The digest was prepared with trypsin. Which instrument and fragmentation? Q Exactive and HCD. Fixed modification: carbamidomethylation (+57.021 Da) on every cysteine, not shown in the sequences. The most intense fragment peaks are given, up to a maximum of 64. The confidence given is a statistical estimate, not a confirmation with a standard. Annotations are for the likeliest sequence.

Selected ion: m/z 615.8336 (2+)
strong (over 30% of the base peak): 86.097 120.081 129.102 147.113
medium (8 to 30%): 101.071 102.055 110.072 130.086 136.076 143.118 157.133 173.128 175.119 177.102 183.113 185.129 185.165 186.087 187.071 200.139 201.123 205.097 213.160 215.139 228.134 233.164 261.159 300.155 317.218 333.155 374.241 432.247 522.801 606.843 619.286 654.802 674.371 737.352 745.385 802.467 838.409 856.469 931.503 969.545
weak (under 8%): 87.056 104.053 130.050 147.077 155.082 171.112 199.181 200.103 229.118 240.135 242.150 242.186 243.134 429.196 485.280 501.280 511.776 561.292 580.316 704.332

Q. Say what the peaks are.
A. y1 +K (147.113), y3 +GI (317.218), y4 +N[Deamidated] (432.247), y5 +E (561.292), y6 +L (674.371), y7 +K (802.467), y8 +E (931.503), y9²⁺ +L (522.801), y10²⁺ +D (580.316), b2 +AD (187.071), b3 +L (300.155), b4 +E (429.196), y1-H2O (129.102), y1-NH3 (130.086), y2-H2O (242.186), L/I immonium (86.097), E immonium (102.055)

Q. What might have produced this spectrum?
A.
1. ADLEKLEN[Deamidated]GIK (confidence 99%)

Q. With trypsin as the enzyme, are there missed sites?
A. Yes, 1: after K5.

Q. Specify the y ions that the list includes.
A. y1, y3, y4, y5, y6, y7, y8, y9 and y10.